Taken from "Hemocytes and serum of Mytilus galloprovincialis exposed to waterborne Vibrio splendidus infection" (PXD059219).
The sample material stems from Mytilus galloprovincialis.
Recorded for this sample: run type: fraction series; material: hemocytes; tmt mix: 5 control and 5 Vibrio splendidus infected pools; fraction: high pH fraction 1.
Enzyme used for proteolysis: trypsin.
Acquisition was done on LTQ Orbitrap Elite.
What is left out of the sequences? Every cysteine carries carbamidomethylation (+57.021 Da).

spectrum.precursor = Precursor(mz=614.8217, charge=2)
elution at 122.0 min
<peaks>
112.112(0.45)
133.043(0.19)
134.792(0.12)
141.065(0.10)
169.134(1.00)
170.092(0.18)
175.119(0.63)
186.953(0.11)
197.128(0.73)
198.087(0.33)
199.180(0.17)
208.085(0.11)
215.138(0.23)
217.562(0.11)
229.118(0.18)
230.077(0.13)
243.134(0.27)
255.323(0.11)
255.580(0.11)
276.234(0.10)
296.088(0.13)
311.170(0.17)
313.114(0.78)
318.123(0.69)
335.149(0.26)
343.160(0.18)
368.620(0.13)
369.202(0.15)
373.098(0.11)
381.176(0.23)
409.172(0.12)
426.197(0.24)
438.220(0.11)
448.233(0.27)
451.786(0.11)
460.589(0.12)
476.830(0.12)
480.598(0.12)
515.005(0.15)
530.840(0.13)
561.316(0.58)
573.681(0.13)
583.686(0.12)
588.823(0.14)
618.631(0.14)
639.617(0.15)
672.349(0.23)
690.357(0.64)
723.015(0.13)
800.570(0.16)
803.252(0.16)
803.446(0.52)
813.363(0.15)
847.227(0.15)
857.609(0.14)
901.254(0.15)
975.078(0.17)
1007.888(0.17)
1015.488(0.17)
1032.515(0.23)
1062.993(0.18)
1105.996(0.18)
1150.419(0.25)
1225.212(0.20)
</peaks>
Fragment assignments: 112.112 a1, 133.043 imm(C(cam)), 169.134 a2, 175.119 y1, 197.128 b2, 215.138 internal-IE-28, 229.118 internal-DI, 230.077 internal-ND, 243.134 internal-IE, 311.170 b3, 318.123 y2-17, 335.149 y2, 343.160 internal-NDI, 409.172 b4-17, 426.197 b4, 448.233 y3, 561.316 y4, 672.349 y5-18, 690.357 y5, 803.446 y6, 1015.488 y8-17, 1032.515 y8
Interpretation: (+26)-LGNDIELICR (85%); something else (15%)
Modifications: an acetaldehyde adduct on the N-terminus | Monoisotopic mass: 1227.6282 Da | Error: +0.6 ppm | Bond coverage: 8 of 9 | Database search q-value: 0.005 | Protein's organism: Mytilus galloprovincialis | Order not shown by the fragments: L1-G2